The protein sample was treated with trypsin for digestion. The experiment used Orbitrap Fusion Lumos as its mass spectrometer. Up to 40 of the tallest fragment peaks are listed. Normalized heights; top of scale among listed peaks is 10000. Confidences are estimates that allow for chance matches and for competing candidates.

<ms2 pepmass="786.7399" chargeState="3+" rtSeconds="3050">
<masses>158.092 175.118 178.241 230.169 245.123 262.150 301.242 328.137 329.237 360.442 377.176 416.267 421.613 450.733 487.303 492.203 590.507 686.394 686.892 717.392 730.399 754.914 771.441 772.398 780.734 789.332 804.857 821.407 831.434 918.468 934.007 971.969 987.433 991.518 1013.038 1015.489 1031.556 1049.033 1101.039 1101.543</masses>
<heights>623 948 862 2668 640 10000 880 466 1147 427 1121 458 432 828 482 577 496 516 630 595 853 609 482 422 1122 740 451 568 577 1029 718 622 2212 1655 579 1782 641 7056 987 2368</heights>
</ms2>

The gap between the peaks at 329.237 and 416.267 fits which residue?
Here the gap is 87.030, a match for serine (S) with its residue mass of 87.032.

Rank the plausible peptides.
  (+229.16)-VSATENSLAIRPTPAEDDSR, 0.99

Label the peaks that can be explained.
y1-NH3 (158.092), y1 (175.118), tag ion (230.169), y2-NH3 (245.123), y2 (262.150), a1 (301.242), b1 (329.237), y3 (377.176), b2 (416.267), b3 (487.303), y4 (492.203), b11 2+ (686.394), b11 2+ isotope (686.892), b5 (717.392), prec-H2O 3+ (780.734), y7 (789.332), y15 2+ (821.407), b6 (831.434), b7 (918.468), b16 2+ (934.007), y18 2+ (971.969), y9 (987.433), b17 2+ (991.518), y19 2+ (1015.489), b8 (1031.556), b18 2+ (1049.033)

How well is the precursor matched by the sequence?
A theoretical m/z of 786.7415 puts the error at -2.0 ppm.

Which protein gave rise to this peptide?
LIM zinc-binding domain-containing protein (LIMA1, A0ABI8ABU0), residues 345 to 364.

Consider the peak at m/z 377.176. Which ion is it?
The ion observed at m/z 377.176 is y3. It represents the last 3 residues (DSR), charge 1+.

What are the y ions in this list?
y1, y2, y3, y4, y7, y9, y15, y18 and y19.